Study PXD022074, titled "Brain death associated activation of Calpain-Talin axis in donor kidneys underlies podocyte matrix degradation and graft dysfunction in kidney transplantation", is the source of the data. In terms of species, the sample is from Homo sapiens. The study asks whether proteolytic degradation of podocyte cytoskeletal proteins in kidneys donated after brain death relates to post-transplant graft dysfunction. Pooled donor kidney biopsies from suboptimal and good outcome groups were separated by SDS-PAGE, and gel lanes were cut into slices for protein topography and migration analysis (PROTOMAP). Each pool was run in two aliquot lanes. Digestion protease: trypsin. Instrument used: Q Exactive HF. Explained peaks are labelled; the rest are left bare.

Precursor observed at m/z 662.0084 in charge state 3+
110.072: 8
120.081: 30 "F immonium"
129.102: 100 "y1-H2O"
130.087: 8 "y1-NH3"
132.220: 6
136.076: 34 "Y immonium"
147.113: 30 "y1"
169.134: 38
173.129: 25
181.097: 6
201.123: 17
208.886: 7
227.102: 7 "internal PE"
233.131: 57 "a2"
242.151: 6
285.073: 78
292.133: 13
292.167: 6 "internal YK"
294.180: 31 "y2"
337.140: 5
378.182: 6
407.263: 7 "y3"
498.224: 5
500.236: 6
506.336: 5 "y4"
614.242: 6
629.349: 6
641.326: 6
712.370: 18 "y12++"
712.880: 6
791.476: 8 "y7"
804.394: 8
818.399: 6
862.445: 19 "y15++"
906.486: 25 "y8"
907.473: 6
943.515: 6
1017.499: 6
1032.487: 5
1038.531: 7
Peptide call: M[Oxidation]IDGKPEYKN[Deamidated]GLDVLFK
How sure: 98%
Modifications: oxidation on M1 and deamidation on N10
Share of listed intensity explained: 57%
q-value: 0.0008
Residues whose order the peaks leave open: M1-I2, D3-K5, P6-K9, G11-D13